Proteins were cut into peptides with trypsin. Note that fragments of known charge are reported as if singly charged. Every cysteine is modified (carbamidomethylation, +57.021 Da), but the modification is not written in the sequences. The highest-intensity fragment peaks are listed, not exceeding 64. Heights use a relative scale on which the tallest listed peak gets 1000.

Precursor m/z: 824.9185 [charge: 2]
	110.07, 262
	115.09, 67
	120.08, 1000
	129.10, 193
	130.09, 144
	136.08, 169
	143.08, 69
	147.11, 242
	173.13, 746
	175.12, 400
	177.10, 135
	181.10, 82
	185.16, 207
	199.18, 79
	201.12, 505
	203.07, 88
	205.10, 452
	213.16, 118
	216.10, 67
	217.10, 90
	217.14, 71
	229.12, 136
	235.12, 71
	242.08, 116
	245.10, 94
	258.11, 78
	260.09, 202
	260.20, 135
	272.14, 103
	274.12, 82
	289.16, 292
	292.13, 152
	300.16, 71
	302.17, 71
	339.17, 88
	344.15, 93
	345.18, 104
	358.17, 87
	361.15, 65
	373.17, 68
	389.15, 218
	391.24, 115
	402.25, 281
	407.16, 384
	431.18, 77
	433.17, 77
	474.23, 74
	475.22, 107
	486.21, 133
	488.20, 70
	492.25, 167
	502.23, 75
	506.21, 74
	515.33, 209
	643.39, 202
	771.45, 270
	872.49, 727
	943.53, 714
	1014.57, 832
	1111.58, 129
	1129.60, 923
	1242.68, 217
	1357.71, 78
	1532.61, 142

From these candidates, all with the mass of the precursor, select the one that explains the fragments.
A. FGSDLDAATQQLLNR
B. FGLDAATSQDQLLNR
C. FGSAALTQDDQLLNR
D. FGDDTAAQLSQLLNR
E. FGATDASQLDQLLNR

Result: A, FGSDLDAATQQLLNR. b and y ions with a match: 15 for A, 6 for B, 8 for C, 6 for D and 6 for E.

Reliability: 99%
Peaks accounted for: 120.08: immonium F | 1129.60: y10 | 1014.57: y9 | 872.49: y7 | 943.53: y8 | 201.12: internal-DL-CO | 205.10: b2 | 175.12: y1 | 407.16: b4 | 289.16: y2 | 402.25: y3 | 771.45: y6 | 389.15: b4-H2O | 1242.68: y11 | 515.33: y4 | 260.09: internal-GSD | 643.39: y5 | 292.13: b3 | 229.12: internal-DL | 177.10: a2 | 1111.58: y10-H2O | 242.08: internal-GSD-H2O | 272.14: y2-NH3 | 344.15: internal-DLD | 203.07: internal-SD | 358.17: internal-TQQ | 274.12: b3-H2O | 258.11: internal-DAA | 1357.71: y12 | 431.18: internal-SDLD | 502.23: b5-H2O | 300.16: internal-LDA | 143.08: internal-AA | 373.17: internal-GSDL | 115.09: internal-AA-CO